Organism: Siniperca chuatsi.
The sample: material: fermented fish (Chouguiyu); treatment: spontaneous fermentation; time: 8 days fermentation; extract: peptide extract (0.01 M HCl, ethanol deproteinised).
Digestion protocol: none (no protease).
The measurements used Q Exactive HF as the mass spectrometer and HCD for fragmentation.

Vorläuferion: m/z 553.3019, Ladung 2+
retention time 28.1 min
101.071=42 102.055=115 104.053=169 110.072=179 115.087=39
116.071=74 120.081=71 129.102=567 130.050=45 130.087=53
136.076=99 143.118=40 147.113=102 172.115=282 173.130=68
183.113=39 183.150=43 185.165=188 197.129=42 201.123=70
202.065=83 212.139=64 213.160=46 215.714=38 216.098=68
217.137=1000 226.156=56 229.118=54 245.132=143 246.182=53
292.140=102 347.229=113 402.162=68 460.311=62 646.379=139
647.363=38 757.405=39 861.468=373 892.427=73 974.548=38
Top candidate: MISQGEITVK
Assignment confidence: 99%
Modified residues: none | Chemical formula: C47H84N12O16S | Monoisotopic mass: 1104.5849 Da | Mass error: +3.9 ppm | Matched intensity: 67% | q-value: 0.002 | Measured neutral mass: 1104.589 Da | Order taken from the database: S3-Q4, G5-E6
Labelled peaks:
- immonium Q, 101.071
- immonium E, 102.055
- immonium M, 104.053
- y1-H2O, 129.102
- y1-NH3, 130.087
- y1, 147.113
- internal IS-CO, 173.130
- internal IS-H2O, 183.113
- internal IS, 201.123
- internal SQ, 216.098
- a2, 217.137
- b2, 245.132
- y2, 246.182
- y3, 347.229
- internal SQGE, 402.162
- y4, 460.311
- y6, 646.379
- y7-NH3, 757.405
- y8, 861.468
- y9, 974.548